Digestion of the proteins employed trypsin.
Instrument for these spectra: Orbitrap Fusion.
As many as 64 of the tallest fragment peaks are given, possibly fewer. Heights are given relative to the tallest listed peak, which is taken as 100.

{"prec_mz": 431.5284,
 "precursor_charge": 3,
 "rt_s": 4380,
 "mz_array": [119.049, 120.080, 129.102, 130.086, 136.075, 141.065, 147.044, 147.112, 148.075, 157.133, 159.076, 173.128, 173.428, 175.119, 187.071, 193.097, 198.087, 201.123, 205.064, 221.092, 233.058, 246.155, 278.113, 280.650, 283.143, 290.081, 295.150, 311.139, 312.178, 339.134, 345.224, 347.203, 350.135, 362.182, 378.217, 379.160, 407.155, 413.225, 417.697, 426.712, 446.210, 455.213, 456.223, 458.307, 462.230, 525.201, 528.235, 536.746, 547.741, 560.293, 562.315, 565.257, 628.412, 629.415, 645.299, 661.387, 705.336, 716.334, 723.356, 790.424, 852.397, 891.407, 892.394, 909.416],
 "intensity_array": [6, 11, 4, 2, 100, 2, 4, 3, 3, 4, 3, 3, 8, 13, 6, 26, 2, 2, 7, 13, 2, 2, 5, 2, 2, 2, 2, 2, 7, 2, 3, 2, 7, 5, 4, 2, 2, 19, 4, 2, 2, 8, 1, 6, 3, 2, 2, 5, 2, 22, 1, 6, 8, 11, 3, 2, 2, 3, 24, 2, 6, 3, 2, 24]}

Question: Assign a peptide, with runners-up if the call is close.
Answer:
1) YGYGEYFTHR (0.99)

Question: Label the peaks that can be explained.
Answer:
  136.075 immonium Y
  193.097 a2
  909.416 y7
  723.356 y5
  560.293 y4
  413.225 y3
  175.119 y1
  221.092 b2
  120.080 immonium F
  455.213 y7++
  350.135 internal YGE
  312.178 y2
  565.257 y9++
  852.397 y6
  187.071 internal GE
  278.113 internal GYG
  362.182 y5++
  536.746 y8++
  417.697 y6-H2O++
  159.076 internal GE-CO
  891.407 y7-H2O
  280.650 y4++
  407.155 internal GYGE
  311.139 internal YF
  283.143 internal YF-CO
  446.210 y7-H2O++
  528.235 y8-NH3++
  892.394 y7-NH3
  295.150 y2-NH3

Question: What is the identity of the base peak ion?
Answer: The peak at m/z 136.075 is the ion immonium Y, which here means the immonium ion of tyrosine.